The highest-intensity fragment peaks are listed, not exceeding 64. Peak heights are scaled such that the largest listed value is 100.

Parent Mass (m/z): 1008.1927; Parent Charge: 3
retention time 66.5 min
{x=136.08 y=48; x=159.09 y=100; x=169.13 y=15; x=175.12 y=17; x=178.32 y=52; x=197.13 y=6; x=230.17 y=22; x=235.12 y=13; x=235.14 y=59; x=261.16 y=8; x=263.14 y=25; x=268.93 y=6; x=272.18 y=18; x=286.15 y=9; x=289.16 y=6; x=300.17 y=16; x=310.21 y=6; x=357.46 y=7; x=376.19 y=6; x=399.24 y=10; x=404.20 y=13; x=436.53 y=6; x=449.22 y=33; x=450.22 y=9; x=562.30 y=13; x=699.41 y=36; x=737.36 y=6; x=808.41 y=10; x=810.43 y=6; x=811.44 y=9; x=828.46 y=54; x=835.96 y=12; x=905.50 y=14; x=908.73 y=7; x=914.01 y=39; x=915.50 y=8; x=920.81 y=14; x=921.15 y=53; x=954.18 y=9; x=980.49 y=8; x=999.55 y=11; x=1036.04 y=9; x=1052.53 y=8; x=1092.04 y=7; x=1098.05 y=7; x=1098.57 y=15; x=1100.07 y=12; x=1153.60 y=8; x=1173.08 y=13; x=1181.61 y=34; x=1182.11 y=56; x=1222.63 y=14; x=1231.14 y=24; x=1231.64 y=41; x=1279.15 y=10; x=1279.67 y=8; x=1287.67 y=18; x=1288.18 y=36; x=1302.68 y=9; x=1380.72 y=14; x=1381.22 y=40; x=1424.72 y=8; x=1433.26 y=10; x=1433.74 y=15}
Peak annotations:
- y1, 175.12
- y2, 289.16
- y6, 699.41
- y7, 828.46
- y12++, 835.96
- y13++, 914.01
- y16++, 1100.07
- y17++, 1181.61
- y18++, 1231.14
- y19++, 1287.67
- y20++, 1380.72
- y20+++, 920.81
- b2, 263.14
- b3, 449.22
- b4, 562.30
- b15++, 1098.05
- b21++, 1424.72
- y7-H2O, 810.43
- y7-NH3, 811.44
- y13-NH3++, 905.50
- y17-NH3++, 1173.08
- y18-NH3++, 1222.63
- y19-NH3++, 1279.15
- a2, 235.14
- internal VW, 286.15
- internal VWL, 399.24
- Y immonium, 136.08
- W immonium, 159.09
- intact tag, 230.17
- y17++ iso1, 1182.11
- y18++ iso1, 1231.64
- y19++ iso1, 1288.18
- y20++ iso1, 1381.22
Hits:
* YVWLVYEQDRPLK[+229.1629]C[+57.0215]DEPILSNR 0.99
Modifications: a TMT 6/10/11-plex tag on K13 and carbamidomethylation on C14 | Calculated mass: 3021.5585 Da | Precursor mass error: -0.7 ppm | Cleavages seen: 11 of 21 | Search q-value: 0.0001 | From protein: Phosphatidylethanolamine-binding protein 1 (PEBP1, P30086) | Residues: 120-141 | Species: Homo sapiens | Order not shown by the fragments: Y1-V2, E7-D9, P11-D15, P17-S20

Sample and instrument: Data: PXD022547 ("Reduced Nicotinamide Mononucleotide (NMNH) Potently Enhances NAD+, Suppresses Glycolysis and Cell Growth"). The specimen is from Homo sapiens. The sample: material: cultured cells. Protein digestion was performed with trypsin. Measured on Orbitrap Fusion Lumos (HCD).